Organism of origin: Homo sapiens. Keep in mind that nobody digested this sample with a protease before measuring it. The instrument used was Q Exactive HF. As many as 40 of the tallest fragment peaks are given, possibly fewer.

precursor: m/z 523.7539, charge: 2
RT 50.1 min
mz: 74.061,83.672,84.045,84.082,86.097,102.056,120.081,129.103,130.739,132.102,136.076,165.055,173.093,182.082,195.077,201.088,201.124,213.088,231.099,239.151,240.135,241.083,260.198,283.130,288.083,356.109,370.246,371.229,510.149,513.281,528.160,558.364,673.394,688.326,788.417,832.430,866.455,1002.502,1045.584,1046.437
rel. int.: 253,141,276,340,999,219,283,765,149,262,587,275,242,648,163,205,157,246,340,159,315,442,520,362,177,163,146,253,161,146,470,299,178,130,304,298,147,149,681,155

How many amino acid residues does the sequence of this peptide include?
The peptide is 9 residues long.

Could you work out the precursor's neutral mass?
From (m/z − 1.00728) × 2 we get 1045.493 Da.

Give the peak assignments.
132.10 -> y1 +I | 260.20 -> y2 +K | 558.36 -> y5 +GLQ | 673.39 -> y6 +D | 788.42 -> y7 +D | 370.25 -> y3-18 | 371.23 -> y3-17 | 241.08 -> b2-18 | 356.11 -> b3-18 | 528.16 -> b5-18 | 102.06 -> a1 | 231.10 -> a2 | 288.08 -> internal-DDG | 84.05 -> imm E-18 | 84.08 -> imm K-17 | 86.10 -> imm L/I

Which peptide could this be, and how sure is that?
EEDDGLQKI [99%]

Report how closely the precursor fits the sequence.
theoretical_mz=523.7537; error=+0.5 ppm.

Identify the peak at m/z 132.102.
That's y1 at m/z 132.102, in other words the last residue (I), charge 1+.

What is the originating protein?
Uncharacterized protein C2orf74 (C2orf74, A8MZ97), residues 129 to 137.

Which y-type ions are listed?
y1, y2, y5, y6 and y7.